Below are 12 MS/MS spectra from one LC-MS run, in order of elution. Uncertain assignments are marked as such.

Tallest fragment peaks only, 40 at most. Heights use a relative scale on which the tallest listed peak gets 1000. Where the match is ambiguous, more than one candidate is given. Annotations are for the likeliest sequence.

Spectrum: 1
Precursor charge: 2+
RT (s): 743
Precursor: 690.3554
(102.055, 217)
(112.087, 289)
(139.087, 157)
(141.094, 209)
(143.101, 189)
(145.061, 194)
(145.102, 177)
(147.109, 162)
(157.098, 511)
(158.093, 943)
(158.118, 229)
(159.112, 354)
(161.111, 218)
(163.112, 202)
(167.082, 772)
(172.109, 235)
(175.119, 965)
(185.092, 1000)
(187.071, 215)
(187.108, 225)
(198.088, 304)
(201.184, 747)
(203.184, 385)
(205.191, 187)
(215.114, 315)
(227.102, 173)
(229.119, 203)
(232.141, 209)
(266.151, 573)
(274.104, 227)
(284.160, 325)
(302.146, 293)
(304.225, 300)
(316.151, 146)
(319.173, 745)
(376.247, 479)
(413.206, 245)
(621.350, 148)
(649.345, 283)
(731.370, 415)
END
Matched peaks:
ion	m/z
Imm-E	102.055
Imm-R-NH3	112.087
y1-NH3	158.093
y1	175.119
y2-NH3	215.114
y2	232.141
PSV-H2O internal	266.151
SGE internal	274.104
PSV internal	284.160
y3-NH3	302.146
SVE internal	316.151
y3	319.173
b1	376.247
EPSV internal	413.206
a4	621.350
b4	649.345
y7	731.370
Peptide call: [iTRAQ8plex]-ASGEPSVESGR [almost certain]
PTMs: an iTRAQ 8-plex tag on the N-terminus | Theoretical neutral mass: 1378.6995 Da | Backbone bonds with an ion: 5 of 10 | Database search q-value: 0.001

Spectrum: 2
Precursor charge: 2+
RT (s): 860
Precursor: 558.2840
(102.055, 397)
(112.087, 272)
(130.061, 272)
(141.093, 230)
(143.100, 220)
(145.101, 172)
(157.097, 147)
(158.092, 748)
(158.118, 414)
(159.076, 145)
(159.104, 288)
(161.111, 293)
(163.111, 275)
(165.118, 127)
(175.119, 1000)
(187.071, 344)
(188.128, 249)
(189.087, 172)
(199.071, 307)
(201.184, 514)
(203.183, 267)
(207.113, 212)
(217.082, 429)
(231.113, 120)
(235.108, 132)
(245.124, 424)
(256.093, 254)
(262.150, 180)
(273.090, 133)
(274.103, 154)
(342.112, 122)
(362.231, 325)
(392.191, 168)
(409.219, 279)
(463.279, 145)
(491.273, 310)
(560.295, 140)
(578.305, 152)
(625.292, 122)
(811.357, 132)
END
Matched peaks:
ion	m/z
Imm-E	102.055
Imm-R-NH3	112.087
y1-NH3	158.092
y1	175.119
y2-NH3	245.124
y2	262.150
b1	362.231
y3-NH3	392.191
y3	409.219
a2	463.279
b2	491.273
b3-H2O	560.295
b3	578.305
y5	625.292
Peptide call: [iTRAQ8plex]-GESEFSR [almost certain]
PTMs: an iTRAQ 8-plex tag on the N-terminus | Theoretical neutral mass: 1114.5562 Da | Backbone bonds with an ion: 6 of 6 | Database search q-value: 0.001

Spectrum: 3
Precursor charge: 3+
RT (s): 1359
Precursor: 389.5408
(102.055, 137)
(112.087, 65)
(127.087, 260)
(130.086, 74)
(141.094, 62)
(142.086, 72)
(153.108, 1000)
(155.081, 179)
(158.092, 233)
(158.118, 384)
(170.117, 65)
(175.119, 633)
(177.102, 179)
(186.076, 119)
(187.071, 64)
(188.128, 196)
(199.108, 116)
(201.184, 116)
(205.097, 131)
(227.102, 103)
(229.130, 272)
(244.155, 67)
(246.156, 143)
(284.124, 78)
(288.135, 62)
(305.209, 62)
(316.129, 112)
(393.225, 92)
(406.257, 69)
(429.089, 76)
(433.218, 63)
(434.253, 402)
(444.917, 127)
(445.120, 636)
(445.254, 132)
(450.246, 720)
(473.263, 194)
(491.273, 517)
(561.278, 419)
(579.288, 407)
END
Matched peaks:
ion	m/z
Imm-E	102.055
Imm-R-NH3	112.087
GP-CO internal	127.087
GP internal	155.081
y1-NH3	158.092
y1	175.119
GF-CO internal	177.102
EG internal	187.071
PE-CO internal	199.108
GF internal	205.097
PE internal	227.102
y2-NH3	229.130
y2	246.156
GPE internal	284.124
cleaved tag	305.209
y3	393.225
a1	406.257
y4-NH3	433.218
b1	434.253
y4	450.246
b2-H2O	473.263
b2	491.273
y5-H2O	561.278
y5	579.288
Peptide call: [iTRAQ8plex]-EGPEGFAR [almost certain]
PTMs: an iTRAQ 8-plex tag on the N-terminus | Theoretical neutral mass: 1165.6034 Da | Backbone bonds with an ion: 7 of 7 | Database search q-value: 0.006

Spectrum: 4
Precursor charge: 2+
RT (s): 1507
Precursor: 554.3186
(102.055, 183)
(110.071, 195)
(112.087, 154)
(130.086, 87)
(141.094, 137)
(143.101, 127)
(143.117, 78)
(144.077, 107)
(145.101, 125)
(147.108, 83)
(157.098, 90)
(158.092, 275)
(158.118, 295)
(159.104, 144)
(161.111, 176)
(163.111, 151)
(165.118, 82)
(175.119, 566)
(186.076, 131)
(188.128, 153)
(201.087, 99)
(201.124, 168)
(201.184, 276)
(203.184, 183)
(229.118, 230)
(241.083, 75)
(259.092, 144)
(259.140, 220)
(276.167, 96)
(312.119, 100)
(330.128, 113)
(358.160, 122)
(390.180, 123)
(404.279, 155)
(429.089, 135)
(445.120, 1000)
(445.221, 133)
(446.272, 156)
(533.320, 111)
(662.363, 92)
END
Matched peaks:
ion	m/z
Imm-E	102.055
Imm-R-NH3	112.087
y1-NH3	158.092
y1	175.119
y2-NH3	259.140
y2	276.167
EEA-H2O internal	312.119
EEA internal	330.128
b1	404.279
y4	446.272
b2	533.320
b3	662.363
Peptide call: [iTRAQ8plex]-VEEAVTR [almost certain]
PTMs: an iTRAQ 8-plex tag on the N-terminus | Theoretical neutral mass: 1106.6238 Da | Backbone bonds with an ion: 5 of 6 | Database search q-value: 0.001

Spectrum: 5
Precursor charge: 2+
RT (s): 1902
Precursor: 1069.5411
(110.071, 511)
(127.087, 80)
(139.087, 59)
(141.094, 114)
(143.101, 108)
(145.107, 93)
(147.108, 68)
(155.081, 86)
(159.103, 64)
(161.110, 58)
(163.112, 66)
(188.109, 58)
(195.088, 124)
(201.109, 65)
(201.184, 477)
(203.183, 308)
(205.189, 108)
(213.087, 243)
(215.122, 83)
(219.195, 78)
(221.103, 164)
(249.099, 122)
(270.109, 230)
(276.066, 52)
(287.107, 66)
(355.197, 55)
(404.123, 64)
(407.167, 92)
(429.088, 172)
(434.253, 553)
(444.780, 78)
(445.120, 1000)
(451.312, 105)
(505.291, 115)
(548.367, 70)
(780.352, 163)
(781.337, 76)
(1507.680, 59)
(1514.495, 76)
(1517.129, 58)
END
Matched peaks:
ion	m/z
Imm-H	110.071
GPD internal	270.109
C[Carbamidomethyl]DQ internal	404.123
HGPD internal	407.167
b1	434.253
y1	451.312
b2	505.291
y2	548.367
b4	780.352
Peptide call: [iTRAQ8plex]-EAC[Carbamidomethyl]DQHGPDIYPK[iTRAQ8plex] [highly likely]
PTMs: an iTRAQ 8-plex tag on the N-terminus, carbamidomethylation on C3 and an iTRAQ 8-plex tag on K13 | Theoretical neutral mass: 2137.0724 Da | Backbone bonds with an ion: 5 of 12 | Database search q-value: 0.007

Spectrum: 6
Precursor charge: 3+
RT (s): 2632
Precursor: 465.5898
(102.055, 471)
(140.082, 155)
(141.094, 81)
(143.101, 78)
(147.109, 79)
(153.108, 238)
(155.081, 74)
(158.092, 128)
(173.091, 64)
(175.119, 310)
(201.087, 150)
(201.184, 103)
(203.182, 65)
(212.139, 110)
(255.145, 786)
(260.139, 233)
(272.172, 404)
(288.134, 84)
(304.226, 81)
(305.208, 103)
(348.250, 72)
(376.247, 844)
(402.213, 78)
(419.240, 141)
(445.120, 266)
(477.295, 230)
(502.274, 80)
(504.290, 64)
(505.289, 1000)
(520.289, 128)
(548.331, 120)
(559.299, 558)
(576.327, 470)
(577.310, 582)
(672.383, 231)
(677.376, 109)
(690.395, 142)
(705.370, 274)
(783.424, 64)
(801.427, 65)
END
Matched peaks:
ion	m/z
Imm-E	102.055
y1-NH3	158.092
EA-CO internal	173.091
y1	175.119
EA internal	201.087
y2-NH3	255.145
y2	272.172
cleaved tag	305.208
a1	348.250
b1	376.247
y3-NH3	402.213
y3	419.240
a2	477.295
y4-H2O	502.274
b2	505.289
y4	520.289
a3	548.331
y5-H2O	559.299
b3	576.327
y5	577.310
y6-H2O	672.383
a4	677.376
y6	690.395
b4	705.370
y7-H2O	801.427
Peptide call: [iTRAQ8plex]-AEAELGTFPR [almost certain]
PTMs: an iTRAQ 8-plex tag on the N-terminus | Theoretical neutral mass: 1393.7508 Da | Backbone bonds with an ion: 9 of 9 | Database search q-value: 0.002

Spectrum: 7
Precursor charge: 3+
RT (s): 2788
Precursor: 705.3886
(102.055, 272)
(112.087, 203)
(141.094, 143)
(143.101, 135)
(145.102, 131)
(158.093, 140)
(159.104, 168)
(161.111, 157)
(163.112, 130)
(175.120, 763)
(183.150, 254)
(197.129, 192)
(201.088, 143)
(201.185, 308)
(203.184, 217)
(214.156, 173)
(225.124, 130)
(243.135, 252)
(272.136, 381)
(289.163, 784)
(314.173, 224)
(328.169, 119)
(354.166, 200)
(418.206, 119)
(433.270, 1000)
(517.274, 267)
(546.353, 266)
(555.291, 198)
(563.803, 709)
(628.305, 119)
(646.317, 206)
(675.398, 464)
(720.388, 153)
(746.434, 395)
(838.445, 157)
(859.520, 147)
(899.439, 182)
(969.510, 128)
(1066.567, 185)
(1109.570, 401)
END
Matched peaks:
ion	m/z
Imm-E	102.055
Imm-R-NH3	112.087
y1-NH3	158.093
y1	175.120
EA internal	201.088
LE-H2O internal	225.124
LE internal	243.135
y2-NH3	272.136
y2	289.163
LEA internal	314.173
y3	418.206
b1	433.270
y4	517.274
b2	546.353
y9-NH3^2	555.291
y9^2	563.803
y5	646.317
b3	675.398
y12^2	720.388
b4	746.434
b5	859.520
y7-NH3	899.439
y9-NH3	1109.570
Peptide call: [iTRAQ8plex]-QLEALEPLNREVENR [almost certain]
PTMs: an iTRAQ 8-plex tag on the N-terminus | Theoretical neutral mass: 2113.1434 Da | Backbone bonds with an ion: 11 of 14 | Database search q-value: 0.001

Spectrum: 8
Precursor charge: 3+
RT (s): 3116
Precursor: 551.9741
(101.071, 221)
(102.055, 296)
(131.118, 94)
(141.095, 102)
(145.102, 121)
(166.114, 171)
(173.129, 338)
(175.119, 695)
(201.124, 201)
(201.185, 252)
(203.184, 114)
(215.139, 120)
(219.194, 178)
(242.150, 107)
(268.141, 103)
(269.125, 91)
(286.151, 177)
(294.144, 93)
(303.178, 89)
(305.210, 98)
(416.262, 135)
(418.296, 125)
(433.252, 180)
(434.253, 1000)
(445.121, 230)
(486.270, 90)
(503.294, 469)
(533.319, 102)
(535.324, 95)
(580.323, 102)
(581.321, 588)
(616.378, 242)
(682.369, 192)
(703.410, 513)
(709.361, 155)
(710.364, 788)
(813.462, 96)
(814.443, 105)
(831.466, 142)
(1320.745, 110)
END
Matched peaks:
ion	m/z
Imm-Q	101.071
Imm-E	102.055
SL-CO internal	173.129
y1	175.119
SL internal	201.124
LQ internal	242.150
y2-NH3	286.151
y2	303.178
cleaved tag	305.210
y3	416.262
b1	434.253
y4-NH3	486.270
y4	503.294
b2	581.321
y5	616.378
a3	682.369
y6	703.410
b3	710.364
y7-H2O	813.462
y7-NH3	814.443
y7	831.466
Peptide call: [iTRAQ8plex]-EFELQSLSLQR [almost certain]
PTMs: an iTRAQ 8-plex tag on the N-terminus | Theoretical neutral mass: 1652.9040 Da | Backbone bonds with an ion: 10 of 10 | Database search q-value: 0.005

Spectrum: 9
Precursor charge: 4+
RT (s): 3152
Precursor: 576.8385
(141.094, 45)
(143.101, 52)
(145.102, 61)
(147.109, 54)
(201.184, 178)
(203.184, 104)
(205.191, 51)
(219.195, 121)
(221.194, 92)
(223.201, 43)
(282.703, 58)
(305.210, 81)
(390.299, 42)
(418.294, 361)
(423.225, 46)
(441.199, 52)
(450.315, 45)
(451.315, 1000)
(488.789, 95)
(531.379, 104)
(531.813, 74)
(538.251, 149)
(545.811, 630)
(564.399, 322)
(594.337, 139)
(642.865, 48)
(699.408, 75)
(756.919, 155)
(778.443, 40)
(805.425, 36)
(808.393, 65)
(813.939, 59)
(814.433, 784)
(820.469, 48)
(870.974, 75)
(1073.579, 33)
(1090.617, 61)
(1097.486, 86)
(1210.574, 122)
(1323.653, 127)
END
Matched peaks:
ion	m/z
y2^2	282.703
cleaved tag	305.210
a1	390.299
b1	418.294
PPID internal	423.225
PIDD internal	441.199
y1	451.315
b6^2	488.789
b2	531.379
PPIDD internal	538.251
b7^2	545.811
y2	564.399
b8^2	594.337
b9^2	642.865
b10^2	699.408
b11^2	756.919
b12-H2O^2	805.425
b12^2	814.433
b5	820.469
b13^2	870.974
b7-NH3	1073.579
b7	1090.617
Peptide call: [iTRAQ8plex]-LLSSDRNPPIDDLIK[iTRAQ8plex] [almost certain]
PTMs: an iTRAQ 8-plex tag on the N-terminus and an iTRAQ 8-plex tag on K15 | Theoretical neutral mass: 2303.3310 Da | Backbone bonds with an ion: 12 of 14 | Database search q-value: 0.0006

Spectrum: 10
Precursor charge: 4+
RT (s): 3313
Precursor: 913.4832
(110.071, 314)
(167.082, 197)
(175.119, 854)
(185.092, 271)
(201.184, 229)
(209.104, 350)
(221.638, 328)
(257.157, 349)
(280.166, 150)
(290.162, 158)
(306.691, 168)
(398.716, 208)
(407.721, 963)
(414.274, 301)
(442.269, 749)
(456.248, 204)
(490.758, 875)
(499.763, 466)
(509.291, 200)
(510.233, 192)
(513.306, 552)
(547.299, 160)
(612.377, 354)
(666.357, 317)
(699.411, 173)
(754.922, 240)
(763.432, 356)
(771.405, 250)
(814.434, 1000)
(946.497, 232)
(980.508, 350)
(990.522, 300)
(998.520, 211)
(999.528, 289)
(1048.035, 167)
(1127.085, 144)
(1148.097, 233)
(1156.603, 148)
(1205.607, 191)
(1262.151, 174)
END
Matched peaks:
ion	m/z
Imm-H	110.071
PS-H2O internal	167.082
y1	175.119
PS internal	185.092
b1^2	221.638
b2^2	257.157
b3^2	306.691
b5-H2O^2	398.716
b5^2	407.721
a1	414.274
b1	442.269
b6^2	456.248
b7-H2O^2	490.758
b7^2	499.763
y12^3	509.291
b2	513.306
b8-H2O^2	547.299
b3	612.377
y16^3	666.357
b4	699.411
y12-NH3^2	754.922
y12^2	763.432
y19^3	771.405
b5	814.434
y24^3	946.497
b7-H2O	980.508
y16-NH3^2	990.522
b7	998.520
y17-NH3^2	1048.035
y19-NH3^2	1148.097
y19^2	1156.603
y20-NH3^2	1205.607
Peptide call: [iTRAQ8plex]-HAVSDPSILDSLDLNEDEREVLINNINRR [highly likely]
PTMs: an iTRAQ 8-plex tag on the N-terminus | Theoretical neutral mass: 3649.8967 Da | Backbone bonds with an ion: 11 of 28 | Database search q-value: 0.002

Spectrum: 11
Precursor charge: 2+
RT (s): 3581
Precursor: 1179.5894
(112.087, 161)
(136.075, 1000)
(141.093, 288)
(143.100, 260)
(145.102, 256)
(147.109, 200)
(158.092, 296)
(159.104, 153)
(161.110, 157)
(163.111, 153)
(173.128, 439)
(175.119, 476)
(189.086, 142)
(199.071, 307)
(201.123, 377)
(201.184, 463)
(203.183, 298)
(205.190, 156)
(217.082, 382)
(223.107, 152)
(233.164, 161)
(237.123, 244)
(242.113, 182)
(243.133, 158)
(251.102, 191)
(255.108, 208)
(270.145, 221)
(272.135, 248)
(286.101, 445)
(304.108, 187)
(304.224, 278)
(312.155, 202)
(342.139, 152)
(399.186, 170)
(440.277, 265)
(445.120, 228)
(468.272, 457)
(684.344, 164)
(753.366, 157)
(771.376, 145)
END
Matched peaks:
ion	m/z
Imm-R-NH3	112.087
Imm-Y	136.075
y1-NH3	158.092
y1	175.119
y2-NH3	272.135
a1	440.277
b1	468.272
b3	684.344
b4-H2O	753.366
b4	771.376
Peptide call: [iTRAQ8plex]-YSESLLFSSLESATYSNR [about even]

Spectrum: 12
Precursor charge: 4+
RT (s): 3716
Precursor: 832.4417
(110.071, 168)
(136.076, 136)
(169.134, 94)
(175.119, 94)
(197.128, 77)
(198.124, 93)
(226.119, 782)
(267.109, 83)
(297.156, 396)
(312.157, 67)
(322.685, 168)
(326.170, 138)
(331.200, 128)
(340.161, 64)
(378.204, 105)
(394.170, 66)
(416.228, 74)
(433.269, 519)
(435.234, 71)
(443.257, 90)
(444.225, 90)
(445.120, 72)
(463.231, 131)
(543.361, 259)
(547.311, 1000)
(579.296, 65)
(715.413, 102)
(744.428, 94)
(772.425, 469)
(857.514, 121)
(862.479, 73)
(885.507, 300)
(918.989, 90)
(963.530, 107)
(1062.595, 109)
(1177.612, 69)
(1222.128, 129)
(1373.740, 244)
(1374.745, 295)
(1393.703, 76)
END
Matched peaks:
ion	m/z
Imm-H	110.071
Imm-Y	136.076
PV-CO internal	169.134
y1	175.119
PV internal	197.128
PQ-CO internal	198.124
PQ internal	226.119
EH internal	267.109
PQA internal	297.156
PVD internal	312.157
PVE internal	326.170
NPQ internal	340.161
b1	433.269
PQAF internal	444.225
PVEH internal	463.231
y5	543.361
b2	547.311
y7	715.413
a4	744.428
b4	772.425
a5	857.514
y8	862.479
b5	885.507
y9	963.530
y10	1062.595
y11	1177.612
y13	1373.740
y13 isotope	1374.745
Peptide call: [iTRAQ8plex]-QNPQLPQAFYPVEHPVDVTFGDILAAR [highly likely]
PTMs: an iTRAQ 8-plex tag on the N-terminus | Theoretical neutral mass: 3325.7402 Da | Backbone bonds with an ion: 12 of 26 | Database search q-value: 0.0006

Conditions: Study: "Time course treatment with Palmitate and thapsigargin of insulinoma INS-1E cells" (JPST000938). Material from Rattus rattus was analysed. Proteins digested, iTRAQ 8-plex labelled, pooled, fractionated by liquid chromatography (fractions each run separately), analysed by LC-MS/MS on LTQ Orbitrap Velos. Sample conditions: material: INS-1E insulinoma cells; strain: INS-1E. Protease: trypsin. Spectra from LTQ Orbitrap Velos, fragmentation method HCD.